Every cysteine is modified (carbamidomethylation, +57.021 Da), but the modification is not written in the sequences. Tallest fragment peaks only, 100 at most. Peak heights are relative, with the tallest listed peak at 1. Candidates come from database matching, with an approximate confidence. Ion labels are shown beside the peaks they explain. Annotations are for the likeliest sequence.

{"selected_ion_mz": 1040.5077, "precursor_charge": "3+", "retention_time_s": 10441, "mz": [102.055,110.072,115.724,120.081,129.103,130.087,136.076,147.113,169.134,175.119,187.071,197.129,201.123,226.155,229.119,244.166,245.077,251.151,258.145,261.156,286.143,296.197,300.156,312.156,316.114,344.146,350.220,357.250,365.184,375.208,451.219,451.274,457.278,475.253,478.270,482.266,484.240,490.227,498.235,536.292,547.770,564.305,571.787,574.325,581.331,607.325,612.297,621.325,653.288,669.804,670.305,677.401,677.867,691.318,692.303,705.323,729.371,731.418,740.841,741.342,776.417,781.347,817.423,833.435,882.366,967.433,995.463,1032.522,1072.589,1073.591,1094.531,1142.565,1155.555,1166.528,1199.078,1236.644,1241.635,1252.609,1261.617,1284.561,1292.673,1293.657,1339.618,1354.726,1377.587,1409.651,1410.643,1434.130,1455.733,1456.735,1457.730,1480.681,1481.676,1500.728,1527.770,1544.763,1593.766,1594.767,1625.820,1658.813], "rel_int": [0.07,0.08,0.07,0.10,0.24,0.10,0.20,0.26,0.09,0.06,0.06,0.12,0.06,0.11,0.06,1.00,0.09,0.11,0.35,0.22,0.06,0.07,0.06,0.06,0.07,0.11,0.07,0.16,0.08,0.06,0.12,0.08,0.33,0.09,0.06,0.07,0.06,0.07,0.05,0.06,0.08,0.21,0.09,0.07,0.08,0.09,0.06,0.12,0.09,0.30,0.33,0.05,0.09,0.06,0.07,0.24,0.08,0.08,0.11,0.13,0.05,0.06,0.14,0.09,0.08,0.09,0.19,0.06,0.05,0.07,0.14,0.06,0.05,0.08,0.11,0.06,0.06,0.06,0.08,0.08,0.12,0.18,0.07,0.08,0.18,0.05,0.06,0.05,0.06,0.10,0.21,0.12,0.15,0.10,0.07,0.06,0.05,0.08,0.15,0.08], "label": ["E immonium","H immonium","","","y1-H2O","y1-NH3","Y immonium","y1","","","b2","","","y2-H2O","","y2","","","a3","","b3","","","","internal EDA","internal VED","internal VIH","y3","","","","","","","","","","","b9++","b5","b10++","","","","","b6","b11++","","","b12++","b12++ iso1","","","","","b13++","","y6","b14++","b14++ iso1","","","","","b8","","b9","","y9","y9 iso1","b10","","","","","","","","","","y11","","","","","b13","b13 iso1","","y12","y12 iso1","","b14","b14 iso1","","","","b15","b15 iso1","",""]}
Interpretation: ADVIHACDIVEDAAIAYGYNNIQM(ox)VIPK
Conf.: 99%
Not ruled out: nothing close
Mods: oxidation on M24; Calculated mass: 3118.5104 Da; Intensity explained: 51%; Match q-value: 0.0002; Protein: Phenylalanine--tRNA ligase beta subunit (FARSB, Q5ZJ61); Protein's organism: Gallus gallus; Order taken from the database: A1-D2, I4-H5, C7-D8, G18-Y19, N20-I22, Q23-V25

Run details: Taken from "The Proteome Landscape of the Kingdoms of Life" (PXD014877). Recorded for this sample: organism: Gallus gallus; fraction: high-pH fraction 7. Proteolysis: trypsin. Measured on Q Exactive (HCD).